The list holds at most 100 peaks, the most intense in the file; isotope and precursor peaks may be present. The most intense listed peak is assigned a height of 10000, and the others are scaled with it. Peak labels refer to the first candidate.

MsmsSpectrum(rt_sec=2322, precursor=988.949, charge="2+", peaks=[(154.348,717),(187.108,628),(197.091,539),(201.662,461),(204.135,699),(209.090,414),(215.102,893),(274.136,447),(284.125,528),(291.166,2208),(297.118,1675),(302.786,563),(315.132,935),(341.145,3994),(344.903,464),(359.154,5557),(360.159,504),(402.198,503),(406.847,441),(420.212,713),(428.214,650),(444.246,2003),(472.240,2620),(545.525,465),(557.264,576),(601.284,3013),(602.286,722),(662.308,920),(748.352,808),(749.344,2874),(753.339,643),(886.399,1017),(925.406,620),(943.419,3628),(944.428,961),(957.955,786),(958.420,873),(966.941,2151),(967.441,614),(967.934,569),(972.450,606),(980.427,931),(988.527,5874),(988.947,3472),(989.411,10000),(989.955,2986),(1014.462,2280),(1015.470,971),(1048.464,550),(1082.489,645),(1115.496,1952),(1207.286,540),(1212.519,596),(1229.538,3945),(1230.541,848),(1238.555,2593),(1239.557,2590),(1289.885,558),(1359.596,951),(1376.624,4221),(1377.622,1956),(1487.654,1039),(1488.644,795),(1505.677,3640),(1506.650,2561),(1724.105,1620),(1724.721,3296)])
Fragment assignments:
  204.14 y2
  291.17 y3
  420.21 y4
  662.31 y6
  749.34 y7
  886.40 y8
  943.42 y9
  1014.46 y10
  1115.50 y11
  1229.54 y12
  1376.62 y13
  1505.68 y14
  753.34 y14²⁺
  925.41 y18²⁺
  215.10 b2
  359.15 b4
  472.24 b5
  601.28 b6
  748.35 b7
  402.20 y4-H2O
  1212.52 y12-NH3
  1359.60 y13-NH3
  1487.65 y14-H2O
  197.09 b2-H2O
  284.13 b3-H2O
  341.15 b4-H2O
  187.11 a2
  274.14 a3
  444.25 a5
  980.43 p-NH3²⁺
  988.95 p²⁺
  360.16 b4 M+1
  602.29 b6 M+1
  944.43 y9 M+1
  1015.47 y10 M+1
  1230.54 y12 M+1
  1377.62 y13 M+1
Sequences that fit:
  (+26)-TSSGIEFNTAGHSNQESGK (fairly confident)
PTMs: an acetaldehyde adduct on the N-terminus; Calculated mass: 1975.8872 Da; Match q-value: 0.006; From protein: Voltage-dependent anion-selective channel (porin, Q94920); Protein positions: 34-52; Observed mass: 1975.883 Da; Order taken from the database: S3-G4, N14-Q15, G18-K19

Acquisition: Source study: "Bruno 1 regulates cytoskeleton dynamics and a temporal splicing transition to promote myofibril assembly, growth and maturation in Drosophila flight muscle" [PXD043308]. Biological source: Drosophila melanogaster. Sample conditions: material: flight muscle. The proteins had been digested by trypsin. Fragmentation: HCD; instrument: Q Exactive HF.